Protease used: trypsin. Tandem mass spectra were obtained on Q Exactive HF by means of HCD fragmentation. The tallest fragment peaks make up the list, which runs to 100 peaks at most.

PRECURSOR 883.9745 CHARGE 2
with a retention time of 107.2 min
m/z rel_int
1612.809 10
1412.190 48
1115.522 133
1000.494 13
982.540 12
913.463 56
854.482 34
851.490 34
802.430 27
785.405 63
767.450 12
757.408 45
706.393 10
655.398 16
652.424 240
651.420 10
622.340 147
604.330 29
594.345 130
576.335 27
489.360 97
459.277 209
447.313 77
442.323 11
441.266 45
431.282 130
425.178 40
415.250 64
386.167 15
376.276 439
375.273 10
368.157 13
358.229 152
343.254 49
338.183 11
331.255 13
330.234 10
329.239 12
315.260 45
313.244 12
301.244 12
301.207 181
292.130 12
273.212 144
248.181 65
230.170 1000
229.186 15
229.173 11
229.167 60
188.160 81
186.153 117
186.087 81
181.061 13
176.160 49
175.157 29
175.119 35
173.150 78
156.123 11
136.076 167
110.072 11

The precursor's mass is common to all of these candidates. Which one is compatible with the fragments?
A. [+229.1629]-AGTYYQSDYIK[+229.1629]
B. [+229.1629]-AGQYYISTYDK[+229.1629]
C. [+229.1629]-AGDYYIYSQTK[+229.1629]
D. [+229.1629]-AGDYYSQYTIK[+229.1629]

Answer: A
In terms of matched b and y ions, the counts are 14 for A, 3 for B, 3 for C and 5 for D.

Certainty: firm
Labelled peaks:
| m/z | ion |
|---|---|
| 230.170 | intact tag |
| 376.276 | y1 |
| 652.424 | y3 |
| 459.277 | b3 |
| 301.207 | b1 |
| 136.076 | Y immonium |
| 358.229 | b2 |
| 622.340 | b4 |
| 273.212 | a1 |
| 1115.522 | b8 |
| 431.282 | a3 |
| 594.345 | a4 |
| 489.360 | y2 |
| 785.405 | b5 |
| 913.463 | b6 |
| 441.266 | b3-H2O |
| 757.408 | a5 |
| 854.482 | y5 |
| 604.330 | b4-H2O |
| 1000.494 | b7 |
| 982.540 | y6 |
| 767.450 | y4 |
| 292.130 | internal-YQ |
| 330.234 | a2 |